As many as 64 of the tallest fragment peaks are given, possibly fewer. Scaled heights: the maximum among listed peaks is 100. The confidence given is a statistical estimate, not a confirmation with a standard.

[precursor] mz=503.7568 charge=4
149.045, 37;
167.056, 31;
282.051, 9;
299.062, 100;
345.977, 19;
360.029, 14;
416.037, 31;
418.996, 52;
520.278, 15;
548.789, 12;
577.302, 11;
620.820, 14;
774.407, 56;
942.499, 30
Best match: VSKQEEASGGPPAPKAESSR (fairly high, 90%)
PTMs: none | Formula: C83H138N26O32 | Calculated mass: 2010.9970 Da | Explained intensity: 32% | Cleavages seen: 6 of 19 | From protein: Vasodilator-stimulated phosphoprotein (VASP, F6VZY5) | Residues: 243-262 | Protein's organism: Equus caballus | Residues the ladder does not order: V1-A7, P12-A13, P14-R20
Assigned peaks: y10²⁺ = 520.28 | y11²⁺ = 548.79 | y12²⁺ = 577.30 | y13²⁺ = 620.82 | y7 = 774.41 | y9 = 942.50

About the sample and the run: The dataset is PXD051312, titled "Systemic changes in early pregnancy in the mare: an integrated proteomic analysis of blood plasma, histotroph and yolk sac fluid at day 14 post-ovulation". The sample was prepared from Equus caballus. The digesting enzyme was trypsin. MS2 fragmentation method: HCD.